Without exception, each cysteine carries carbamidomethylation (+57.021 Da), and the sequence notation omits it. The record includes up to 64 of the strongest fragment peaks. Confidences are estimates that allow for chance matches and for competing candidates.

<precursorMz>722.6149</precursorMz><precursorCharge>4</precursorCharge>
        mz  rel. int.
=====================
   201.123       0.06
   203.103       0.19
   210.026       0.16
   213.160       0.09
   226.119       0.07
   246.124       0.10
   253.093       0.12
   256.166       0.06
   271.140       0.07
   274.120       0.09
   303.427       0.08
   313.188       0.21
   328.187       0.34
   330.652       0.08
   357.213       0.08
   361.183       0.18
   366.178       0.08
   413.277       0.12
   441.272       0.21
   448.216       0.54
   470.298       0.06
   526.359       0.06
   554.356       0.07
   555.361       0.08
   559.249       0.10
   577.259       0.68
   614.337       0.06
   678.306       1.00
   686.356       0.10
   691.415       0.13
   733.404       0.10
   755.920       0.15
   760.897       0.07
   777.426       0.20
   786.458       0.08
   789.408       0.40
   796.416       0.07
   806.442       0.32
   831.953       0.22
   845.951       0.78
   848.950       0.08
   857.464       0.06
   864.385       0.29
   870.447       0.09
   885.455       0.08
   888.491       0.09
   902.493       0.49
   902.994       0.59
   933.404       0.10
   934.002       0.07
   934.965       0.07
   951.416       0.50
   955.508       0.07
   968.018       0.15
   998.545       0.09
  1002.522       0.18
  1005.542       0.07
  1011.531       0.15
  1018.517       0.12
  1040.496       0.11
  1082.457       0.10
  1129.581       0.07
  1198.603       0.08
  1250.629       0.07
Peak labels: 361.183 (y3), 448.216 (y4), 577.259 (y5), 678.306 (y6), 864.385 (y7), 951.416 (y8), 1082.457 (y9), 1040.496 (y18^2), 213.160 (b2), 328.187 (b3), 441.272 (b4), 554.356 (b5), 691.415 (b6), 806.442 (b7), 1018.517 (b9), 760.897 (b13^2), 789.408 (b14^2), 845.951 (b15^2), 902.493 (b16^2), 968.018 (b17^2), 1011.531 (b18^2), 559.249 (y5-18), 330.652 (y6-18^2), 933.404 (y8-18), 1002.522 (b18-18^2), 413.277 (a4), 526.359 (a5), 246.124 (internal SW-28), 253.093 (internal HD), 274.120 (internal SW), 366.178 (internal LHD), 555.361 (b5 13C), 902.994 (b16^2 13C)
Likeliest peptide: LVDILHDPDQRFAGLLMSWTESGER at M+2 (near certain)
Chemical formula: C127H197N35O40S | Calculated monoisotopic mass: 2884.4178 Da | Bonds covered: 17 of 24 | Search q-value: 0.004 | From protein: Ammonia monooxygenase, subunit B (amoB, A0A0S4KWM9) | Protein positions: 377-401 | Protein's organism: Candidatus Nitrospira | Neutral mass: 2886.430 Da (M+2 peak)

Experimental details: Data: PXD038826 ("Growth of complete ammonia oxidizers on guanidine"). The sample was prepared from Candidatus Nitrospira inopinata. The proteins underwent trypsin digestion. Spectra were acquired by HCD fragmentation; the instrument was Q Exactive HF.